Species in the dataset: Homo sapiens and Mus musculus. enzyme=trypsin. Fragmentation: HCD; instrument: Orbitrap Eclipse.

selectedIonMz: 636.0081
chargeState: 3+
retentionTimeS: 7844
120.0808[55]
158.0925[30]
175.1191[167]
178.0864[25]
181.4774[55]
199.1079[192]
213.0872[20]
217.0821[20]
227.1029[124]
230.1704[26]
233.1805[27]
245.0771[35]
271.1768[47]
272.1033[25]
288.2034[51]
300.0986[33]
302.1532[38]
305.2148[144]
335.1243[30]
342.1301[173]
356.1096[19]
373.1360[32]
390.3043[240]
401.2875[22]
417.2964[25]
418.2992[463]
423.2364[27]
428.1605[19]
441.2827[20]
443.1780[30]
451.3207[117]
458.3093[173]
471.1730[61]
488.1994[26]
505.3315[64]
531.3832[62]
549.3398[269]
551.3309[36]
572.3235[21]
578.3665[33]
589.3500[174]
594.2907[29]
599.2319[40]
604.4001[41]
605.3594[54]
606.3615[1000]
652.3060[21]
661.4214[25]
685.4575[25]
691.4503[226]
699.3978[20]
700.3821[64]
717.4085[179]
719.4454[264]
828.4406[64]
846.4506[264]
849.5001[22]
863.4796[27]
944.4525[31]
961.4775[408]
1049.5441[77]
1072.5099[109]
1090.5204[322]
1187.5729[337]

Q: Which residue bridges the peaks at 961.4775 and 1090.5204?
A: The distance between the peaks is 129.0429, which fits the residue mass of glutamate (E), 129.0426.

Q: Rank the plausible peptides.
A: [+304.2071]-IMGIPEDEQMGLLR
Certainty: secure

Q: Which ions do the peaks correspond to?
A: [(175.1191, "y(1)"), (288.2034, "y(2)"), (401.2875, "y(3)"), (458.3093, "y(4)"), (589.3500, "y(5)"), (717.4085, "y(6)"), (846.4506, "y(7)"), (961.4775, "y(8)"), (1090.5204, "y(9)"), (1187.5729, "y(10)"), (594.2907, "y(10)^2+"), (418.2992, "b(1)"), (549.3398, "b(2)"), (606.3615, "b(3)"), (719.4454, "b(4)"), (158.0925, "y(1)-17"), (271.1768, "y(2)-17"), (441.2827, "y(4)-17"), (572.3235, "y(5)-17"), (700.3821, "y(6)-17"), (828.4406, "y(7)-18"), (944.4525, "y(8)-17"), (1072.5099, "y(9)-18"), (390.3043, "a(1)"), (578.3665, "a(3)"), (691.4503, "a(4)"), (199.1079, "int(PE-28)"), (217.0821, "int(ED-28)"), (227.1029, "int(PE)"), (245.0771, "int(ED)"), (302.1532, "int(MGI)"), (342.1301, "int(PED)"), (373.1360, "int(DEQ)"), (471.1730, "int(PEDE)"), (599.2319, "int(PEDEQ)"), (305.2148, "tag ion")]

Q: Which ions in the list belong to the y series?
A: y1, y2, y3, y4, y5, y6, y7, y8, y9 and y10.